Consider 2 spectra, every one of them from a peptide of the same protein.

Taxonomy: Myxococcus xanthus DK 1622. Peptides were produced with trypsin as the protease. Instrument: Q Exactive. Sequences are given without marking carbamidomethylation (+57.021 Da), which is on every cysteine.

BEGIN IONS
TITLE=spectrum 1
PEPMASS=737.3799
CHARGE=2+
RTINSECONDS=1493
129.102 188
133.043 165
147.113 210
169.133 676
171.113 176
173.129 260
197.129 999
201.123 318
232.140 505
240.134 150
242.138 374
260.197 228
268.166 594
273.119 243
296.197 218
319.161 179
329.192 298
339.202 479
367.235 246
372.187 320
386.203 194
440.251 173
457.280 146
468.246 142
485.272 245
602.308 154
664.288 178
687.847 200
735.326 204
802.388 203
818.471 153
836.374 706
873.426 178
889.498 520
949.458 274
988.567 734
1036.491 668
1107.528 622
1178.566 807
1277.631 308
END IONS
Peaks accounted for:
mz,ion
197.129,b2
1178.566,y12
836.374,y8
169.133,a2
1036.491,y10
1107.528,y11
268.166,PVA internal
232.140,y2
339.202,PVAA internal
1277.631,y13
949.458,y9
367.235,b4
296.197,b3
735.326,y7
687.847,y14++
664.288,y6
171.113,VA internal
Proposed peptide: VPVAASITATSEDGR
Match confidence: confident
Probably mixed in: VTGNIVASDKVELK/2 at m/z 736.92, with y1 147.113, b2 201.123, y2 260.197, b4 372.187, b5 485.272, y8 889.498, y9 988.567

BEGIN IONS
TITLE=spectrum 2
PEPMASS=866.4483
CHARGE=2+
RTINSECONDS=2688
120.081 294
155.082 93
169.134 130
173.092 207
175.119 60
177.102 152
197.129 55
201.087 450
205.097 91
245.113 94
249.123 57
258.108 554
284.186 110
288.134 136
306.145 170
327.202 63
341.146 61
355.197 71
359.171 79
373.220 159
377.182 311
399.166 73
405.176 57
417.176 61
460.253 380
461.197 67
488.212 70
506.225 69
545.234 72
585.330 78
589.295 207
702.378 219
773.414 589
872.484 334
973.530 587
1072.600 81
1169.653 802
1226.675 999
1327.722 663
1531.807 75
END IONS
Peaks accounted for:
mz,ion
1226.675,y12
1169.653,y11
1327.722,y13
773.414,y7
973.530,y9
258.108,b3
201.087,b2
460.253,y4
872.484,y8
377.182,a4
120.081,imm F
702.378,y6
589.295,y5
173.092,a2
306.145,GFT internal
373.220,y3
177.102,GF-CO internal
288.134,GFT-H2O internal
169.134,PV-CO internal
155.082,GP internal
205.097,GF internal
1072.600,y10
585.330,y11++
1531.807,y15
545.234,b6-H2O
355.197,TGPV internal
488.212,b5-H2O
506.225,b5
175.119,y1
405.176,b4
249.123,FT internal
197.129,PV internal
Proposed peptide: AEGFTGPVTVALESPTR
Match confidence: confident

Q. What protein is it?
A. Uncharacterized protein (MXAN_1372, Q1DCJ4).

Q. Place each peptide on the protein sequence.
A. AEGFTGPVTVALESPTR (186-202), VPVAASITATSEDGR (231-245).

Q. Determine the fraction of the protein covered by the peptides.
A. 32/256 residues (12%).